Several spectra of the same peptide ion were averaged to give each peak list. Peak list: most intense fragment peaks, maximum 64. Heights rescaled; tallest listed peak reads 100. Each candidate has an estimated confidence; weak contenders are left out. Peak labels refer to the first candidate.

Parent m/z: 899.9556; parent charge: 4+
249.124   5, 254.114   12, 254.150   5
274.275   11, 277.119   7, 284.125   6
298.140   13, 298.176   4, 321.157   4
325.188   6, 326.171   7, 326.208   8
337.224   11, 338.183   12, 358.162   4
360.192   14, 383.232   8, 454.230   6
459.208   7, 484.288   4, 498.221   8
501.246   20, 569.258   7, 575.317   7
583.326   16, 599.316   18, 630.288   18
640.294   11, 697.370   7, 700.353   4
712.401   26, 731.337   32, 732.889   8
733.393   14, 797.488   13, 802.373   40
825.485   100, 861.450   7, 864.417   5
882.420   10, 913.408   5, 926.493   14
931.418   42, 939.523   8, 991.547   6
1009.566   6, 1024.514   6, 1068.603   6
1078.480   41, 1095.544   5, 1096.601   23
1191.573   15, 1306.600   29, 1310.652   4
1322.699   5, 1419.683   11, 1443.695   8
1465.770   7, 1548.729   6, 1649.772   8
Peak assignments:
338.183	y2 +YR
501.246	y3 +Y
630.288	y4 +E
731.337	y5 +T
802.373	y6 +A
931.418	y7 +E
1078.480	y8 +F
1191.573	y9 +L
1306.600	y10 +D
1419.683	y11 +I
1548.729	y12 +E
1649.772	y13 +T
484.288	b4
599.316	b5 +D
712.401	b6 +L
825.485	b7 +L
1009.566	b9 +PS
1096.601	b10 +S
1322.699	b12 +PE
697.370	b13^2 +A
732.889	b14^2 +A
321.157	y2-NH3
913.408	y7-H2O
797.488	a7
1068.603	a10
249.124	int FE-CO
277.119	int FE
298.140	int PEA
298.176	int LPS
358.162	int EID
459.208	int TEID
498.221	int PSSPE
569.258	int PSSPEA
733.393	b14^2 M+1
Putative peptide: LRVDDLLPSSPEAALEAGLTEIDLFEATEYYR (confidence 0.99)
Molecular formula: C161H250N38O55 | Share of listed intensity explained: 73% | Bonds covered: 21 of 31 | Order not fixed by the main ion series: L1-D4, P8-S9, P11-E12, L15-L19, Y31-R32

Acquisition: The sample material stems from Escherichia coli. The fragmentation method was HCD.